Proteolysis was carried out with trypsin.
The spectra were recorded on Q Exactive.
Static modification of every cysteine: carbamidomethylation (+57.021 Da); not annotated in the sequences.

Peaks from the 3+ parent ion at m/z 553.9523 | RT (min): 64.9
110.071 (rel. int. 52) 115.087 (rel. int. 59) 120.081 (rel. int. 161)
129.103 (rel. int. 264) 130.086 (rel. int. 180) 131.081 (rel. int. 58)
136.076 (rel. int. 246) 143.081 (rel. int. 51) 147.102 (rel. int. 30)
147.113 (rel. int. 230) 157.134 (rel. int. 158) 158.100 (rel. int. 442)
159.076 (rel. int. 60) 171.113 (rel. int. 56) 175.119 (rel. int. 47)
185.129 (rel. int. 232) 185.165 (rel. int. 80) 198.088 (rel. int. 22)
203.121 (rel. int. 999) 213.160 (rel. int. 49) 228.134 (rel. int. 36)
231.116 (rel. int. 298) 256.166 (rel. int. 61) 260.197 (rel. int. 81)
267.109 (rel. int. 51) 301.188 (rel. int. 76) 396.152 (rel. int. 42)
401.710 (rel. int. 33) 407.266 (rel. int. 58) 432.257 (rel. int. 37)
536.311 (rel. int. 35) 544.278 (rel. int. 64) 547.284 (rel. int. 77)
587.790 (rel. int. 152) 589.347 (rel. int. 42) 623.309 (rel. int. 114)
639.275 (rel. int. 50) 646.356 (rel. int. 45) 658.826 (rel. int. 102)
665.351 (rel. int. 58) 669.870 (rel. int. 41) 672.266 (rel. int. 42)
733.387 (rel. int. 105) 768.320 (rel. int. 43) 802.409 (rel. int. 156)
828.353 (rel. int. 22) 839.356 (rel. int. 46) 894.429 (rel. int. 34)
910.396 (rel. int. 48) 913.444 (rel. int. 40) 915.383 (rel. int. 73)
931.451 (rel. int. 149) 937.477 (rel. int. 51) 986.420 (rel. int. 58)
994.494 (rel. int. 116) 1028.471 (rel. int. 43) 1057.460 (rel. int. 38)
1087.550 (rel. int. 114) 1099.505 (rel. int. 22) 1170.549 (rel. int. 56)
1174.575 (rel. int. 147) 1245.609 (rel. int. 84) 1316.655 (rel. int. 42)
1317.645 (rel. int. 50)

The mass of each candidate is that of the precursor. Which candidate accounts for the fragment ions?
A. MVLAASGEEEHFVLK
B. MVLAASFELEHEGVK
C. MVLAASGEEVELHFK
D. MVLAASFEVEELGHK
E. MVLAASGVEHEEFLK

E. Ion types: b and y; matched: 11 for A, 10 for B, 10 for C, 10 for D and 17 for E.

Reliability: 0.99
Fragment assignments:
110.071,imm H
115.087,int AA-CO
120.081,imm F
129.103,y1-H2O+
130.086,y1-NH3+
131.081,int AS-CO
143.081,int AA
147.113,y1+
157.134,int LA-CO
159.076,int AS
185.129,int LA
185.165,int VL-CO
203.121,a2+
213.160,int VL
231.116,b2+
256.166,int LAA
260.197,y2+
267.109,int EH
396.152,int EHE
401.710,y6++
407.266,y3+
536.311,y4+
544.278,y9++
587.790,y10++
623.309,y11++
658.826,y12++
665.351,y5+
802.409,y6+
913.444,y7-H2O+
931.451,y7+
1087.550,y9+
1174.575,y10+
1245.609,y11+
1316.655,y12+